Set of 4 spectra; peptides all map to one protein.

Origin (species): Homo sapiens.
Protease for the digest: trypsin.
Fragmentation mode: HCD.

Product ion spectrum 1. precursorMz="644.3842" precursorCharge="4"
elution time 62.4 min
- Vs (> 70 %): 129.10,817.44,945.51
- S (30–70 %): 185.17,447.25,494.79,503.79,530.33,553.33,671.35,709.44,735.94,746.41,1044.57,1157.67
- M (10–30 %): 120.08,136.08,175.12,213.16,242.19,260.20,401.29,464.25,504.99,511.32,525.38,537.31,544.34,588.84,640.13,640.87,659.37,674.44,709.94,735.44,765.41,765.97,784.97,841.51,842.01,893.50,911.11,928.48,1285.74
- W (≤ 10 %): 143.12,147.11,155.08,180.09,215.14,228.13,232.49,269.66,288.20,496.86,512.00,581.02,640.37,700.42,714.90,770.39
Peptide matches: {"FERKGFKLVALKLVQASEELLR": "99%"}
Peak identities: y1 at 175.12; y2 at 288.20; y3 at 401.29; y4 at 530.33; y5 at 659.37; y6 at 746.41; y7 at 817.44; y8 at 945.51; y9 at 1044.57; y10 at 1157.67; y11 at 1285.74; y13(2+) at 735.44; y14(2+) at 784.97; y15(2+) at 841.51; b6 at 765.41; b7 at 893.50; b7(2+) at 447.25; b8(2+) at 503.79; b9(2+) at 553.33; b10(2+) at 588.84; b12(2+) at 709.44; b13(2+) at 765.97; y8-17 at 928.48; y8-18(2+) at 464.25; b8-18(2+) at 494.79; b12-18(2+) at 700.42; parent-17(4+) at 640.13; LV-28 internal at 185.17; LV internal at 213.16; VQ internal at 228.13; KL internal at 242.19; F immonium at 120.08; y15(2+)+i at 842.01

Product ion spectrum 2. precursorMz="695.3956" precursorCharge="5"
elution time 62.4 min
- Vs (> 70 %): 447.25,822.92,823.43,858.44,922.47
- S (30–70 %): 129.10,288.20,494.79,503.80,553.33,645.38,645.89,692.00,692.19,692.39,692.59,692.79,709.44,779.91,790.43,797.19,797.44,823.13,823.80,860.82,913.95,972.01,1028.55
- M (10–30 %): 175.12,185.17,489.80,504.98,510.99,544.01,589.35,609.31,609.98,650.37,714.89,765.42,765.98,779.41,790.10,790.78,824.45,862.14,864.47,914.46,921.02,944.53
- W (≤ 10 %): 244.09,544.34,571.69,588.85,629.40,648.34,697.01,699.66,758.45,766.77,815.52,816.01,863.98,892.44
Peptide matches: {"FERKGFKLVALKLVQASEELLREHYAELR": "99%"}
Peak identities: y1 at 175.12; y2 at 288.20; y10(2+) at 650.37; y11(2+) at 714.89; y12(2+) at 779.41; y13(2+) at 822.92; y14(2+) at 858.44; y15(2+) at 922.47; y16(2+) at 972.01; y16(3+) at 648.34; y17(2+) at 1028.55; y20(3+) at 790.10; y21(3+) at 823.13; y22(3+) at 860.82; b7(2+) at 447.25; b8(2+) at 503.80; b9(2+) at 553.33; b10(2+) at 588.85; b12(2+) at 709.44; b13(2+) at 765.98; b13(3+) at 510.99; b14(2+) at 815.52; b14(3+) at 544.01; y15-17(2+) at 913.95; b8-18(2+) at 494.79; parent-17(5+) at 692.00; parent-17(5+)+i at 692.19; parent-17(5+)+2i at 692.39; parent-17(5+)+3i at 692.59; y12(2+)+i at 779.91; y20(3+)+i at 790.43

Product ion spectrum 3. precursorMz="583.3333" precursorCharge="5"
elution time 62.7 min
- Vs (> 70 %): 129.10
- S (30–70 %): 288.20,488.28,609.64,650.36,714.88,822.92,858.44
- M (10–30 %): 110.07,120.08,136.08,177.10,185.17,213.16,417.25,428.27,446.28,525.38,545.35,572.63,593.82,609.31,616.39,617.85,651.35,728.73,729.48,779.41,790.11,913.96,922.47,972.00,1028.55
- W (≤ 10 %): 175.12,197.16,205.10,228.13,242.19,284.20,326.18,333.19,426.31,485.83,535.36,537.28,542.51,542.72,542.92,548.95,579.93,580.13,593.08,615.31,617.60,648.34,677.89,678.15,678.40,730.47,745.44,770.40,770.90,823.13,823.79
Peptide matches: {"GFKLVALKLVQASEELLREHYAELR": "99%"}
Peak identities: y1 at 175.12; y2 at 288.20; y3 at 417.25; y4 at 488.28; y5 at 651.35; y5(2+) at 326.18; y8(2+) at 537.28; y9(2+) at 593.82; y10(2+) at 650.36; y11(2+) at 714.88; y12(2+) at 779.41; y13(2+) at 822.92; y13(3+) at 548.95; y14(2+) at 858.44; y14(3+) at 572.63; y15(2+) at 922.47; y15(3+) at 615.31; y16(2+) at 972.00; y16(3+) at 648.34; y17(2+) at 1028.55; y18(3+) at 728.73; y20(3+) at 790.11; y21(3+) at 823.13; y23(5+) at 542.51; b2 at 205.10; b3 at 333.19; b4 at 446.28; b5 at 545.35; b6 at 616.39; b9(2+) at 485.83; b10(2+) at 535.36; y6-18 at 770.40; y12-17(2+) at 770.90; y15-17(2+) at 913.96; b4-18 at 428.27; a2 at 177.10; parent-17(5+) at 579.93; LV-28 internal at 185.17; LV internal at 213.16; VQ internal at 228.13; KL internal at 242.19; LVA internal at 284.20; ALKL internal at 426.31; H immonium at 110.07; F immonium at 120.08; Y immonium at 136.08; y23(5+)+i at 542.72; y23(5+)+2i at 542.92; parent-17(5+)+i at 580.13

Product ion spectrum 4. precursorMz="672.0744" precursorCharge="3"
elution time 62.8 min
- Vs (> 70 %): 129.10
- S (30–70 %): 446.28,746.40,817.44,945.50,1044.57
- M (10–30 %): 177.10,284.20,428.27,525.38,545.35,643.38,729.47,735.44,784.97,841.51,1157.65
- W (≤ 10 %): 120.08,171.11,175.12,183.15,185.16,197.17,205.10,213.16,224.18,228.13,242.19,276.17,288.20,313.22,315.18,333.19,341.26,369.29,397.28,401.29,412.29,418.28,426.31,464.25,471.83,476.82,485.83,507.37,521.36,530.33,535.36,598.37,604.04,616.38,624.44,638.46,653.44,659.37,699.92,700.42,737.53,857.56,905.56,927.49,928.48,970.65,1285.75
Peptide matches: {"GFKLVALKLVQASEELLR": "99%"}
Peak identities: y1 at 175.12; y2 at 288.20; y3 at 401.29; y4 at 530.33; y5 at 659.37; y6 at 746.40; y7 at 817.44; y8 at 945.50; y9 at 1044.57; y10 at 1157.65; y11 at 1285.75; y11(2+) at 643.38; y12(2+) at 699.92; y13(2+) at 735.44; y14(2+) at 784.97; y15(2+) at 841.51; y16(2+) at 905.56; y16(3+) at 604.04; b2 at 205.10; b3 at 333.19; b4 at 446.28; b5 at 545.35; b6 at 616.38; b7 at 729.47; b8 at 857.56; b9 at 970.65; b9(2+) at 485.83; b10(2+) at 535.36; y8-18 at 927.49; y8-17 at 928.48; y8-18(2+) at 464.25; b3-18 at 315.18; b4-18 at 428.27; b6-18 at 598.37; b9-18(2+) at 476.82; a2 at 177.10; a4 at 418.28; VA internal at 171.11; LV-28 internal at 185.16; LV internal at 213.16; VQ internal at 228.13; KL internal at 242.19; FK internal at 276.17; LVA internal at 284.20; ALK internal at 313.22; KLV internal at 341.26; LVAL internal at 397.28; KLVA internal at 412.29; ALKL internal at 426.31; F immonium at 120.08; y12(2+)+i at 700.42

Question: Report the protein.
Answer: Nucleoside diphosphate kinase 3 (NME3, Q13232).

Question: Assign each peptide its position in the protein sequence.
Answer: FERKGFKLVALKLVQASEELLR (45-66), FERKGFKLVALKLVQASEELLREHYAELR (45-73), GFKLVALKLVQASEELLR (49-66), GFKLVALKLVQASEELLREHYAELR (49-73).

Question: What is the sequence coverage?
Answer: Sequence coverage is 17% (29 of 169 residues).